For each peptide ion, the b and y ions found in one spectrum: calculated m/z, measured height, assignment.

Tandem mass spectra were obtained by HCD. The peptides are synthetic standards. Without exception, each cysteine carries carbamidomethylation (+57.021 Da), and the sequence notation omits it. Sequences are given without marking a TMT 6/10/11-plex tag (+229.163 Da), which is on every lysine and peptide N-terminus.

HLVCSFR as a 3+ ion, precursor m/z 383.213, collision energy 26
175.12;9 (y1)
184.12;9 (b1++)
240.66;14 (b2++)
285.13;6 (y4++)
290.19;5 (b3++)
322.19;5 (y2)
334.66;3 (y5++)
367.23;84 (b1)
370.21;2 (b4++)
391.20;1 (y6++)
409.22;25 (y3)
480.31;63 (b2)
569.25;100 (y4)
579.38;10 (b3)
668.32;19 (y5)
781.40;2 (y6)

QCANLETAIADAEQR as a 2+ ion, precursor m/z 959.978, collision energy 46
175.12;100 (y1)
303.18;66 (y2)
358.23;81 (b1)
432.22;6 (y3)
437.22;2 (y8++)
503.26;61 (y4)
518.26;40 (b2)
589.30;23 (b3)
618.28;6 (y5)
689.32;5 (y6)
703.34;65 (b4)
816.42;23 (b5)
873.44;7 (y8)
945.47;19 (b6)
974.49;6 (y9)
1046.51;9 (b7)
1103.53;3 (y10)
1117.55;5 (b8)

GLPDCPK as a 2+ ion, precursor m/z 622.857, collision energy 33
287.19;28 (b1)
376.28;15 (y1)
400.28;100 (b2)
423.22;3 (y5++)
473.33;36 (y2)
479.77;5 (y6++)
497.33;1 (b3)
612.36;91 (b4)
633.36;90 (y3)
748.39;4 (y4)
772.39;14 (b5)
845.44;81 (y5)
958.52;5 (y6)

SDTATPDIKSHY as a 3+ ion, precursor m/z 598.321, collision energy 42
182.08;4 (y1)
317.20;12 (b1)
319.14;24 (y2)
382.22;2 (y4++)
406.17;7 (y3)
432.23;85 (b2)
438.76;2 (y5++)
533.28;100 (b3)
544.80;2 (y7++)
604.31;100 (b4)
694.40;14 (b9++)
705.36;46 (b5)
737.91;3 (b10++)
763.43;10 (y4)
876.51;6 (y5)
917.44;32 (b7)
991.54;5 (y6)
1030.53;4 (b8)
1088.59;8 (y7)

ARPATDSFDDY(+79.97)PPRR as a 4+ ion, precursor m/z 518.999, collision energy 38
175.12;24 (y1)
214.64;4 (y3++)
229.16;6 (b2++)
263.17;94 (y4++)
301.21;2 (b1)
313.20;2 (b4++)
331.22;1 (y2)
363.73;2 (b5++)
384.68;47 (y5++)
421.24;43 (b6++)
428.27;17 (y3)
442.19;11 (y6++)
457.31;3 (b2)
464.76;16 (b7++)
499.71;5 (y7++)
525.33;10 (y4)
538.29;9 (b8++)
573.24;5 (y8++)
595.80;34 (b9++)
616.76;10 (y9++)
633.63;7 (b14+++)
653.32;100 (b10++)
674.27;3 (y10++)
724.80;2 (y11++)
768.36;3 (y5)
774.83;15 (b11++)
808.84;2 (y13++)
823.36;1 (b12++)
883.38;2 (y6)
928.50;1 (b7)
998.41;2 (y7)